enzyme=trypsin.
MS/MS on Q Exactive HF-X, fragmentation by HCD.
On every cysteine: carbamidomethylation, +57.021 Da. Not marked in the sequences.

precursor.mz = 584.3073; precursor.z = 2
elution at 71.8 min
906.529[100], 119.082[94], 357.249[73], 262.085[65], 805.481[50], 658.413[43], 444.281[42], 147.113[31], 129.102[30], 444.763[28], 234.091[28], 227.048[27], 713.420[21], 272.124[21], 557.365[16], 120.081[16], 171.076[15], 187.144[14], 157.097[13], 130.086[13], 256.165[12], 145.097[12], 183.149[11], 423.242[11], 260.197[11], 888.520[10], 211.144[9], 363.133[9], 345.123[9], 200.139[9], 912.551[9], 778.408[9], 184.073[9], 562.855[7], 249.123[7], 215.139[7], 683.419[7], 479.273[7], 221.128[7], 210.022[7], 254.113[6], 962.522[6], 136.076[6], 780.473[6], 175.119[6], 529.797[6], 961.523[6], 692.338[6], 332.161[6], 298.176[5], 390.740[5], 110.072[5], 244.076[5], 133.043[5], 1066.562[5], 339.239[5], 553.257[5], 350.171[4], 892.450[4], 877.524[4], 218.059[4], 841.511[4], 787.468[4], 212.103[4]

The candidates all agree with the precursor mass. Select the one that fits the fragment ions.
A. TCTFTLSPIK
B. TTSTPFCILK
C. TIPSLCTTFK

A: TCTFTLSPIK.

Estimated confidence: 99%
Fragment matches: 120.081 immonium F, 129.102 y(1)-H2O, 130.086 y(1)-NH3, 133.043 immonium C(cam), 147.113 y(1), 183.149 internal PI-CO, 187.144 internal TL-CO, 211.144 internal PI, 215.139 internal TL, 221.128 internal TF-CO, 234.091 a(2), 244.076 b(2)-H2O, 249.123 internal TF, 260.197 y(2), 262.085 b(2), 298.176 internal LSP, 332.161 internal TFT-H2O, 339.239 y(3)-H2O, 345.123 b(3)-H2O, 350.171 internal TFT, 357.249 y(3), 363.133 b(3), 444.281 y(4), 444.763 y(8)-H2O++, 557.365 y(5), 658.413 y(6), 787.468 y(7)-H2O, 805.481 y(7), 888.520 y(8)-H2O, 906.529 y(8), 1066.562 y(9)